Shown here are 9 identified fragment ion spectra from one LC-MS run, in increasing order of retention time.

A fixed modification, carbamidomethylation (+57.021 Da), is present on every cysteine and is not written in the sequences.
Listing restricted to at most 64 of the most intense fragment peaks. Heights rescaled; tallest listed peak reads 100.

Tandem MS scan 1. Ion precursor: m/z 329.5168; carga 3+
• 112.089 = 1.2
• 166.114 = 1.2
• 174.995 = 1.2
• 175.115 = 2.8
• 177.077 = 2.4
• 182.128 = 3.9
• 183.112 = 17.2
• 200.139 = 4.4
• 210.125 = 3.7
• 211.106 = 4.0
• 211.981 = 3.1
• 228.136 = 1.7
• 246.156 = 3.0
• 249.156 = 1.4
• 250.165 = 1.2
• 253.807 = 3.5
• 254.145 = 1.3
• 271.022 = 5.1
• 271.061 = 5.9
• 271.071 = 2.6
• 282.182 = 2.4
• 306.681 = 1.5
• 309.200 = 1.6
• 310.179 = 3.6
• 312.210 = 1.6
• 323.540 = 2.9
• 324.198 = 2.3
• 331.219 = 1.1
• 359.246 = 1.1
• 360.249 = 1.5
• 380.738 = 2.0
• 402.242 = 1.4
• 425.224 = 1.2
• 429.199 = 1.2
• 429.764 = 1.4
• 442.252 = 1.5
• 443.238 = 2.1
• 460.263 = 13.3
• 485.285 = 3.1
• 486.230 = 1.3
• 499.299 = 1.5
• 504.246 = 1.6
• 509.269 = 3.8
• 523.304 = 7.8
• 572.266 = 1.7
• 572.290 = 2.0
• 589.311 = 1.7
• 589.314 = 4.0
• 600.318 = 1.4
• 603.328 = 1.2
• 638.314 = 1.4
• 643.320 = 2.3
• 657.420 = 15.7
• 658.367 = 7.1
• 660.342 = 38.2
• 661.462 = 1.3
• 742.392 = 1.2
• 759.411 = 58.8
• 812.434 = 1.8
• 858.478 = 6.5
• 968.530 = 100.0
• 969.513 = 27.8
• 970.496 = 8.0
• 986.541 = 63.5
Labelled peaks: y1 +R 175.115 | y2 +R 331.219 | y2++ 166.114 | y3 +E 460.263 | y4 +E 589.311 | y5 +A 660.342 | y6 +V 759.411 | y6+++ 253.807 | y7 +V 858.478 | b2 +QV 228.136 | b7 812.434 | y3-H2O 442.252 | y3-NH3 443.238 | y4-NH3 572.290 | y5-NH3 643.320 | y6-NH3 742.392 | b2-H2O 210.125 | b2-NH3 211.106 | b3-NH3 310.179 | b5-H2O 509.269 | b6-H2O 638.314 | a2 200.139 | prec 986.541 | internal VAEE 429.199 | internal AEER 486.230
Best match: QVVAEERR, firm, 99%
Monoisotopic mass: 985.5305 Da
Matched intensity: 47%
Organism: Helicobacter pylori

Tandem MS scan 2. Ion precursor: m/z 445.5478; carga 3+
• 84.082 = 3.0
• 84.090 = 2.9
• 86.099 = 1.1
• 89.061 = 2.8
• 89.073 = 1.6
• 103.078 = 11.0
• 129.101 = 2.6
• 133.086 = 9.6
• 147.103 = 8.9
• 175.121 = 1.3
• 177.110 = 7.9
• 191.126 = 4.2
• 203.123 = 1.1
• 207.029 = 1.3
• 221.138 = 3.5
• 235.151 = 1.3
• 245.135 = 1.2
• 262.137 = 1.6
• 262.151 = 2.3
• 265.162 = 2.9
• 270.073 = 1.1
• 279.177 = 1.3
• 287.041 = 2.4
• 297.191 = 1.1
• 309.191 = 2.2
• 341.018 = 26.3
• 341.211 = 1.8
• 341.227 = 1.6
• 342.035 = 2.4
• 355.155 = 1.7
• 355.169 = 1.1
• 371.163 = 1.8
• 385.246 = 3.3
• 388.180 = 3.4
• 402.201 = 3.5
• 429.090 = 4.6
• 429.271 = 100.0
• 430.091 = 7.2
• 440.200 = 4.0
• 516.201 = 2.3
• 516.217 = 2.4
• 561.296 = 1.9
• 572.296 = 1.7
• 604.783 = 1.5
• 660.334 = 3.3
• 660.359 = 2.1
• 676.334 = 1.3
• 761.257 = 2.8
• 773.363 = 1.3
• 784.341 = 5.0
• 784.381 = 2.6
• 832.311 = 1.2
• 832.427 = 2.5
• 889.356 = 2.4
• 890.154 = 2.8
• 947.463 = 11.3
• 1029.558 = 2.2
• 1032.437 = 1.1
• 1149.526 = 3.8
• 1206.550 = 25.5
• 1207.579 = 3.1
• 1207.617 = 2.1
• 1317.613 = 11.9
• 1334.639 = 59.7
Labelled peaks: y1 +R 175.121 | y2 +S 262.151 | y5 +DAI 561.296 | y6 +D 676.334 | y7 +R 832.427 | y8 +D 947.463 | y10 +SD 1149.526 | y11 +G 1206.550 | b4 388.180 | b8 889.356 | b4-NH3 371.163 | prec 1334.639 | imm K-NH3 84.082 | imm L/I 86.099
Best match: KGSDDRDDAISR, good, 90%
Monoisotopic mass: 1333.6222 Da
Matched intensity: 30%
Organism: Helicobacter pylori

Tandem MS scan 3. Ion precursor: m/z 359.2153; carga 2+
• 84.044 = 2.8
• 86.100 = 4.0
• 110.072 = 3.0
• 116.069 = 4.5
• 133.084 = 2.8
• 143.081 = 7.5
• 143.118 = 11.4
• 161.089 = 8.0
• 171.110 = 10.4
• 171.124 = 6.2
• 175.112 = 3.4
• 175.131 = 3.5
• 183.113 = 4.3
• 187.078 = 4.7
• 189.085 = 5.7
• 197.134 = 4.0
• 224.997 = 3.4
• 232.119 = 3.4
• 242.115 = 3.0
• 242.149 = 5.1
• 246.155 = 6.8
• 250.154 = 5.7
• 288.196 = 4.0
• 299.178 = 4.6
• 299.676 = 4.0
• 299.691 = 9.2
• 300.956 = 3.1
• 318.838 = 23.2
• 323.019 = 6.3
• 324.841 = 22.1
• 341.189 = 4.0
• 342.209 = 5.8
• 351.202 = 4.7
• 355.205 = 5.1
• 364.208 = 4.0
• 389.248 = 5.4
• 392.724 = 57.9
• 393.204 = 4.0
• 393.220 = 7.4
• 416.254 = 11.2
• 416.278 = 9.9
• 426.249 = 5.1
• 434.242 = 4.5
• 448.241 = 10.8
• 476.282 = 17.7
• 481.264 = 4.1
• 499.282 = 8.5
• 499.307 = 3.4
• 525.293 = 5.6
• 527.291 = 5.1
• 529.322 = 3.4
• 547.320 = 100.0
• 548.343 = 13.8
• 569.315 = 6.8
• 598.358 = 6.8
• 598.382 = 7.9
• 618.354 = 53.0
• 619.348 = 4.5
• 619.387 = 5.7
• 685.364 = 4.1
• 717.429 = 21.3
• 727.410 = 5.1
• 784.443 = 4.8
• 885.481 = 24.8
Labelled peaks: y3 +TLR 389.248 | y4 +S 476.282 | y5 +A 547.320 | y6 +A 618.354 | b2 +VA 171.110 | b3 +A 242.149 | b6-H2O 525.293 | a2 143.118
Best match: VAASTLR, good, 90%
Monoisotopic mass: 716.4181 Da
Matched intensity: 33%
Organism: Helicobacter pylori

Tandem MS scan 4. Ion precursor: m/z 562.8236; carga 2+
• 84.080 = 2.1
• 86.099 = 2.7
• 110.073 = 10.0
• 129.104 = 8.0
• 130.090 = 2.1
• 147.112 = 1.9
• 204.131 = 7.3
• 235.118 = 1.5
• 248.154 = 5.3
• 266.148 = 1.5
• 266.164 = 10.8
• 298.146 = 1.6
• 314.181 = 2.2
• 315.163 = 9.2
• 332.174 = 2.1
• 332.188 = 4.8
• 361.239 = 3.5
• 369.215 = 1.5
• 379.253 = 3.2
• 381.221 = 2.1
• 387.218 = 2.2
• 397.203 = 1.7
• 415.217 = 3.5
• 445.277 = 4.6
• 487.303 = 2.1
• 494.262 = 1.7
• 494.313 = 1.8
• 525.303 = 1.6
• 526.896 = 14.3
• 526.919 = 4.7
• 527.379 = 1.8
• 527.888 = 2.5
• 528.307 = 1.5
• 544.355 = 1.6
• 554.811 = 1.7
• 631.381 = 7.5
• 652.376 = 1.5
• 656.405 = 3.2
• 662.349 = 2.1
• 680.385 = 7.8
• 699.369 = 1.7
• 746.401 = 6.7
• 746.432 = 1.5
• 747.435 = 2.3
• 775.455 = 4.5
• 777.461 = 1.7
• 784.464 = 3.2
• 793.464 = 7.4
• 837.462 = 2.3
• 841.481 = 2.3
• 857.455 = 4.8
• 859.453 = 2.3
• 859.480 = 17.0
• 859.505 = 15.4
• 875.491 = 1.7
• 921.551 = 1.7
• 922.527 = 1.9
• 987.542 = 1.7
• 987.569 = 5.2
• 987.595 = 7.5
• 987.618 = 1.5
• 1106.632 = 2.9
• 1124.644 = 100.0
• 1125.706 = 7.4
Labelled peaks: y1 +K 147.112 | y2 +G 204.131 | y3 +Q 332.188 | y4 +I 445.277 | y5 +V 544.355 | y6 +S 631.381 | y7 +D 746.401 | y8 +I 859.480 | y9 +K 987.595 | b2 +HK 266.164 | b3 +I 379.253 | b6 +DSV 680.385 | b7 +I 793.464 | y1-H2O 129.104 | y3-NH3 315.163 | y8-H2O 841.481 | b2-H2O 248.154 | b3-H2O 361.239 | b6-H2O 662.349 | b6-NH3++ 332.174 | b7-H2O 775.455 | prec 1124.644 | imm K-NH3 84.080 | imm L/I 86.099 | imm H 110.073
Best match: HKIDSVIQGK, firm, 99%
Monoisotopic mass: 1123.6350 Da
Matched intensity: 67%

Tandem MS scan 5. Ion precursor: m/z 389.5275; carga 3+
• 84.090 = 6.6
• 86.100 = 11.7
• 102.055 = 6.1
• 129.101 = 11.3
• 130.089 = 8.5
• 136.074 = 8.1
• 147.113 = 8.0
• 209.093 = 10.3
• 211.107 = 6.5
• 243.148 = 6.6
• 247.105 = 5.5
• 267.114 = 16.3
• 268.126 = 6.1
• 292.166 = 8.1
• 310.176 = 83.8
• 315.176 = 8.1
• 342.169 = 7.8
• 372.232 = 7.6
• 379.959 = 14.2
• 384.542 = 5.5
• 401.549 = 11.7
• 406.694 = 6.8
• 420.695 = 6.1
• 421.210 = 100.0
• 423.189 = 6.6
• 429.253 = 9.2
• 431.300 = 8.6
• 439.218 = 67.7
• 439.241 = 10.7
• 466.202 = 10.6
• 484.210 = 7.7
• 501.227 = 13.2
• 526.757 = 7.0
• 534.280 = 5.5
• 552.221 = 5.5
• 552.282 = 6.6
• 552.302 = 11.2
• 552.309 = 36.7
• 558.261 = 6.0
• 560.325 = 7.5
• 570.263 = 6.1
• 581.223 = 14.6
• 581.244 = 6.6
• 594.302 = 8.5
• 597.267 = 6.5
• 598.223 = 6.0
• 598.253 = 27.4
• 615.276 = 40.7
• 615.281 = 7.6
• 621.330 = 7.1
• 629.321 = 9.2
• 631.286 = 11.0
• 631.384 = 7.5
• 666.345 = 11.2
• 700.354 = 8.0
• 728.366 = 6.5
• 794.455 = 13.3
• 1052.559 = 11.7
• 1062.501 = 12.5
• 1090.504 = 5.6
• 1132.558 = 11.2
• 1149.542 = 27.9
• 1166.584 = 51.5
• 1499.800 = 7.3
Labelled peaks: y1 +K 147.113 | y2 +Y 310.176 | y3 +E 439.218 | y4 +L 552.302 | y5 +N 666.345 | y8++ +KEE 526.757 | b2 +NK 243.148 | b4 +EE 501.227 | b5 +N 615.276 | b6 +L 728.366 | y1-H2O 129.101 | y2-H2O 292.166 | y3-H2O 421.210 | y3-H2O++ 211.107 | b4-NH3 484.210 | b5-H2O 597.267 | b5-NH3 598.253 | b7-NH3++ 420.695 | imm E 102.055 | imm Y 136.074
Best match: NKEENLEYK, firm, 99%
Monoisotopic mass: 1165.5615 Da
Matched intensity: 48%

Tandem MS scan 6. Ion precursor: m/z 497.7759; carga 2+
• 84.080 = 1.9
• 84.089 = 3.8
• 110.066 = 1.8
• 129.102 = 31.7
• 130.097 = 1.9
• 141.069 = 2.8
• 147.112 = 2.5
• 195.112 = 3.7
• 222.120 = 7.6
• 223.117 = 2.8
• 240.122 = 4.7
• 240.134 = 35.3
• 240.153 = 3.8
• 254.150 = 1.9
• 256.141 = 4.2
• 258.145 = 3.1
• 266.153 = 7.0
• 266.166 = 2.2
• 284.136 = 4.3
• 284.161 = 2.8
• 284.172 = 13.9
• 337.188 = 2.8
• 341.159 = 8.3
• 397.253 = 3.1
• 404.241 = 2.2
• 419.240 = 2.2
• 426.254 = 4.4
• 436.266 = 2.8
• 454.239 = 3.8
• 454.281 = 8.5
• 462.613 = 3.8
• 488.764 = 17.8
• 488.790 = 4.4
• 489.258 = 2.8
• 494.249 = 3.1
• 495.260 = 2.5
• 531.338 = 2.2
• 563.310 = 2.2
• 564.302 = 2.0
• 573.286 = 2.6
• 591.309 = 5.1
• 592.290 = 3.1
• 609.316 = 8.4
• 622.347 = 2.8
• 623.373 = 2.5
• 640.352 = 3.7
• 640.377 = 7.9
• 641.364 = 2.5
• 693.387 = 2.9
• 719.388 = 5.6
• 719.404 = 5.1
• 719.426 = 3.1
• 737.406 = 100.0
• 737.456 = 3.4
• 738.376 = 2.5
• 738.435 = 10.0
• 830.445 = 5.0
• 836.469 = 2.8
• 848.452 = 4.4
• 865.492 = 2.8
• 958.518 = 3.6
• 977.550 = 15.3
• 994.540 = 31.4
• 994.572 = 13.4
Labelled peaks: y1 +K 147.112 | y2 +H 284.172 | y3 +I 397.253 | y4 +G 454.281 | y5 +W 640.352 | y6 +P 737.406 | y7 +K 865.492 | b2 +EK 258.145 | b7 848.452 | y1-H2O 129.102 | y4-H2O 436.266 | b2-H2O 240.134 | b3-H2O 337.188 | b7-H2O 830.445 | prec-H2O++ 488.764 | prec-NH3++ 489.258 | prec 994.540 | internal PW-CO 256.141 | internal PW 284.136 | internal PWG 341.159 | internal PWGI 454.239 | internal WGIH 494.249 | imm K-NH3 84.080
Best match: EKPWGIHK, firm, 99%
Monoisotopic mass: 993.5396 Da
Matched intensity: 63%

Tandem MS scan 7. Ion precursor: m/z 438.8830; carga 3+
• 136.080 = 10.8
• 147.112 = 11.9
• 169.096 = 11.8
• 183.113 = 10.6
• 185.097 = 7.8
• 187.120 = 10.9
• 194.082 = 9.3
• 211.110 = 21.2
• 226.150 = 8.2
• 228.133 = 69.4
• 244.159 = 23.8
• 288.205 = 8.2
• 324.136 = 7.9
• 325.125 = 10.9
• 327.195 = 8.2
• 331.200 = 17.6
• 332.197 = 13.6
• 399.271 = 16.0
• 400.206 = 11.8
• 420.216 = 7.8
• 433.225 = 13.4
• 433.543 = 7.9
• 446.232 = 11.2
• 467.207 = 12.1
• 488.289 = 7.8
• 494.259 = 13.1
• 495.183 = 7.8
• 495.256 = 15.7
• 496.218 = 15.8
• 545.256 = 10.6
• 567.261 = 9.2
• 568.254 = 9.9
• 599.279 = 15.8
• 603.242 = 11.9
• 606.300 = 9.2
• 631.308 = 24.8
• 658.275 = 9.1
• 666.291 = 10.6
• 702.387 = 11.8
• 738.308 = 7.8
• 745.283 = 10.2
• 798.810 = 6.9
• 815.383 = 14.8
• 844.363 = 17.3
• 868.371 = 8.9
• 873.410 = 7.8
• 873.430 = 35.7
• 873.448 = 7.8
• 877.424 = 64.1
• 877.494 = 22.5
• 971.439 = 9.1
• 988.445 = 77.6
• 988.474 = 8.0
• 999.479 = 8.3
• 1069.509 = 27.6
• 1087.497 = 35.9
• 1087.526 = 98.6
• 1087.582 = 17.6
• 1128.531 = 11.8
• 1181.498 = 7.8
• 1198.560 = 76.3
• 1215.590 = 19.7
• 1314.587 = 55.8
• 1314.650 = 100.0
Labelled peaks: y1 +K 147.112 | y3 +SP 331.200 | y4 +Y 494.259 | y5 +H 631.308 | y8 +GNA 873.430 | y9 +D 988.445 | y10 +V 1087.526 | y11 +Q 1215.590 | b2 +VQ 228.133 | y9-NH3 971.439 | y10-H2O 1069.509 | y11-NH3 1198.560 | y11-H2O++ 599.279 | b2-NH3 211.110
Best match: VQVDGNAHYSPK, firm, 99%
Monoisotopic mass: 1313.6364 Da
Matched intensity: 40%

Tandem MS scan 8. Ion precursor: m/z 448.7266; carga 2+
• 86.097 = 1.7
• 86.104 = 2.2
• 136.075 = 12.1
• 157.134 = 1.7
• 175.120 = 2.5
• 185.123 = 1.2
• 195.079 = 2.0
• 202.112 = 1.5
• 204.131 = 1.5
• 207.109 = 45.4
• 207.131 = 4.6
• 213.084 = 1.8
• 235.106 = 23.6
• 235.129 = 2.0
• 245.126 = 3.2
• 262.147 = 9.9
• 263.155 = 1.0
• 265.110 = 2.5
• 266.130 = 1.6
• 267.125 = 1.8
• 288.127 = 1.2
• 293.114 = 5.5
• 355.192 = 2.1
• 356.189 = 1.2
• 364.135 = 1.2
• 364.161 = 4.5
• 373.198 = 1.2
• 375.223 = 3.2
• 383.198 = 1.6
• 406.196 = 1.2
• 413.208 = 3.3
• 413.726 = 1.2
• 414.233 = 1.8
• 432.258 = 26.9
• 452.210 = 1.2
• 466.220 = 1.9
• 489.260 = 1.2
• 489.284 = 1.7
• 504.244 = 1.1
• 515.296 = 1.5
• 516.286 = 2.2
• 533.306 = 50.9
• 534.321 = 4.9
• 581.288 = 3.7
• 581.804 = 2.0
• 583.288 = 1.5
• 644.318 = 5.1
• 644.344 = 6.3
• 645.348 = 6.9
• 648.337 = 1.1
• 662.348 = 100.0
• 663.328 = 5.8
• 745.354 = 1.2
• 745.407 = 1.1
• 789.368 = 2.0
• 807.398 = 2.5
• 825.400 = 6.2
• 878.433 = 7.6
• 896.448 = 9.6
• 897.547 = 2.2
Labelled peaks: y1 +R 175.120 | y2 +S 262.147 | y4 +GI 432.258 | y5 +T 533.306 | y6 +E 662.348 | y7 +Y 825.400 | y7++ 413.208 | b2 +AY 235.106 | y2-NH3 245.126 | y5-H2O 515.296 | y5-NH3 516.286 | y6-H2O 644.344 | y7-H2O 807.398 | a2 207.109 | prec 896.448 | internal YE 293.114 | imm L/I 86.097 | imm Y 136.075
Best match: AYETGISR, firm, 99%
Monoisotopic mass: 895.4399 Da
Matched intensity: 76%

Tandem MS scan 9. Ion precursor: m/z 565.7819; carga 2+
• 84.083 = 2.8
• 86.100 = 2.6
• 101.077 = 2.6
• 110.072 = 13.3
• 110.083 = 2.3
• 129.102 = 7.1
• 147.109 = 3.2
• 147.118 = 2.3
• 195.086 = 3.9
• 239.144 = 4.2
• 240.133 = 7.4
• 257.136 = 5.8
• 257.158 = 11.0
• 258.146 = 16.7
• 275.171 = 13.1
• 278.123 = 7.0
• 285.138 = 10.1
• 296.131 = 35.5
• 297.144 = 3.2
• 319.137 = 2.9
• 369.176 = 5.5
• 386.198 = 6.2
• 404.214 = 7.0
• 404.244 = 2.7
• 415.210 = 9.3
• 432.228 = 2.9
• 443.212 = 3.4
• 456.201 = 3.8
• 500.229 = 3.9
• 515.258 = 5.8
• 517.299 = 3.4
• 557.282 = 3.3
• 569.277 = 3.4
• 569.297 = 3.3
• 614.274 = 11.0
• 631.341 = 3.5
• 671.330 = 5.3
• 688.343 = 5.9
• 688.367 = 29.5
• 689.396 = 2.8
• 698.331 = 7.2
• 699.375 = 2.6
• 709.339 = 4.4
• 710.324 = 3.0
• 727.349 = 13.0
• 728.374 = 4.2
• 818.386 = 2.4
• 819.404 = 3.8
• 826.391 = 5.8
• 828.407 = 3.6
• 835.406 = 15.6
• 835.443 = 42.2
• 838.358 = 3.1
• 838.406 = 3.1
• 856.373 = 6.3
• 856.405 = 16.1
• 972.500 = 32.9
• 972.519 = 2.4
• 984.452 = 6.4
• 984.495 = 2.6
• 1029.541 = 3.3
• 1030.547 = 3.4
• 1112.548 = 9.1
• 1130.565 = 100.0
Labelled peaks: y2 +QK 275.171 | y3 +E 404.214 | y4 +L 517.299 | y5 +N 631.341 | y6 +G 688.367 | y7 +F 835.443 | y8 +H 972.500 | y9++ +G 515.258 | b3 +TGH 296.131 | b4 +F 443.212 | b5 +G 500.229 | b6 +N 614.274 | b7 +L 727.349 | b8 +E 856.405 | b9 +Q 984.452 | y1-H2O 129.102 | y2-NH3 258.146 | y3-H2O 386.198 | y6-NH3 671.330 | b3-H2O 278.123 | b7-H2O 709.339 | b7-NH3 710.324 | a4 415.210 | a8 828.407 | prec 1130.565 | internal FGNL 432.228 | internal HFGN 456.201 | imm H 110.072
Best match: TGHFGNLEQK, firm, 99%
Monoisotopic mass: 1129.5516 Da
Matched intensity: 71%
Organism: Helicobacter pylori

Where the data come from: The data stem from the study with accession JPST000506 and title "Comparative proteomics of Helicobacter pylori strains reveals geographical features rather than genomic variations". Sample conditions: organism: Helicobacter pylori. The digest was prepared with trypsin.